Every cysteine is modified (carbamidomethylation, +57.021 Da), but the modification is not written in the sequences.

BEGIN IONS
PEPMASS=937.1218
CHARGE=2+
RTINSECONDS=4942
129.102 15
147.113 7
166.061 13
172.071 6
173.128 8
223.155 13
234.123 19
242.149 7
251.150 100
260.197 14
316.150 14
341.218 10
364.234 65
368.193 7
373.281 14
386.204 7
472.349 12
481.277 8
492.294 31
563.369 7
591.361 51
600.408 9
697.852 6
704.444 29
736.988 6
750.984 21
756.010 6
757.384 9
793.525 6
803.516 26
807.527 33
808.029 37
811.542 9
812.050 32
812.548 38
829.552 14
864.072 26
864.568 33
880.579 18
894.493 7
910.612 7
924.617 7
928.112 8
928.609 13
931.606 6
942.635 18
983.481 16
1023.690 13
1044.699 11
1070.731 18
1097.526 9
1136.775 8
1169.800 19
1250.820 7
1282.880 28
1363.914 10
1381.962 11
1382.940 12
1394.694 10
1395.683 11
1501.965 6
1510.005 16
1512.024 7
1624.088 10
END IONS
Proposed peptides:
1) LHLQVIVKITKQVIIK [99%]
Modifications: none; Chemical formula: C89H161N23O20; Monoisotopic mass: 1872.2288 Da; Precursor mass error: +0.1 ppm; Backbone bonds with an ion: 14 of 15; From protein: Vitellogenin (NEMVEDRAFT_v1g205229, A7S177); Position in protein: 1370-1385
Ion assignments: 147.11 y1, 260.20 y2, 373.28 y3, 472.35 y4, 600.41 y5, 829.55 y7, 942.64 y8, 1070.73 y9, 1169.80 y10, 1282.88 y11, 1381.96 y12, 1510.01 y13, 812.05 y14(2+), 880.58 y15(2+), 251.15 b2, 364.23 b3, 492.29 b4, 591.36 b5, 704.44 b6, 803.52 b7, 931.61 b8, 1044.70 b9, 750.98 b13(2+), 807.53 b14(2+), 864.07 b15(2+), 129.10 y1-18, 811.54 y7-18, 924.62 y8-18, 223.16 a2, 563.37 a5, 928.11 parent-18(2+), 928.61 parent-17(2+), 242.15 LQ internal, 341.22 LQV internal, 808.03 b14(2+) 13C, 812.55 y14(2+) 13C, 864.57 b15(2+) 13C

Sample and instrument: The analysed material came from Nematostella vectensis. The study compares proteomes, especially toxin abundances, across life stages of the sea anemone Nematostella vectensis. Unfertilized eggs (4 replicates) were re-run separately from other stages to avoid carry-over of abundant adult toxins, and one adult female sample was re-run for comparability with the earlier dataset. The digest was prepared with trypsin. The fragmentation method was HCD, and the measurements were made on Q Exactive.